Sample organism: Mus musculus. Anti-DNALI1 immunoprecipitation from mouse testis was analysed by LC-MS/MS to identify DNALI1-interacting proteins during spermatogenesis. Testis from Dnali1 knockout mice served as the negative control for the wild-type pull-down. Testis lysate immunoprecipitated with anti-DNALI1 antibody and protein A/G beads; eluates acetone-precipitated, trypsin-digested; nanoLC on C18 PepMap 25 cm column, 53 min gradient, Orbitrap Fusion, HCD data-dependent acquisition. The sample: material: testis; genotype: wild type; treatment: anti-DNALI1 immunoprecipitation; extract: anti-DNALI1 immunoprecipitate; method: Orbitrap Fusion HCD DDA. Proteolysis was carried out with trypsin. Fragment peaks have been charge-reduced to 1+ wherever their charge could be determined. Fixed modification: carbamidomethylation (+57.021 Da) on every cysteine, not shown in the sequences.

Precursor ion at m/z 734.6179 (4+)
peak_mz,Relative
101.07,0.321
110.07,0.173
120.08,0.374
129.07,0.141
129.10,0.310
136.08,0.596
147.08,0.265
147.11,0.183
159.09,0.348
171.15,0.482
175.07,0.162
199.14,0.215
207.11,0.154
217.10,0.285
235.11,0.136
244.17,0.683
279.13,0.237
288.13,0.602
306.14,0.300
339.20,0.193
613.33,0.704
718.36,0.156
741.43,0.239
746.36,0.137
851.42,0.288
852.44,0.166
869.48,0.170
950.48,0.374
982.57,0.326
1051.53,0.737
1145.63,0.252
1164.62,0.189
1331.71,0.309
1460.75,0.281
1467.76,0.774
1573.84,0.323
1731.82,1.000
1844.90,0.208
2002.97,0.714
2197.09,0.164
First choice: SSQSIVHSTGNTYLEWYLQKPGQSPK
Conf.: 90%
Modified residues: none
Formula: C131H199N35O42
Monoisotopic mass: 2934.4512 Da
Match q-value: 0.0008
From protein: Precursor polypeptide (AA -10 to 121) (413 is 1st base in codon) (Igkv1-117, A2NV19)
Position in protein: 44-69
Species: Mus musculus
Observed mass: 2934.442 Da
Order not shown by the fragments: Q3-H7, S8-Y13, P21-S24
Marked peaks:
* 101.07 = Imm-Q
* 110.07 = Imm-H
* 129.10 = y1-H2O
* 136.08 = Imm-Y
* 147.08 = a2
* 147.11 = y1
* 159.09 = Imm-W
* 175.07 = b2
* 244.17 = y2
* 613.33 = y6
* 741.43 = y7
* 869.48 = y8
* 982.57 = y9
* 1145.63 = y10
* 1331.71 = y11
* 1460.75 = y12
* 1573.84 = y13
* 2197.09 = y19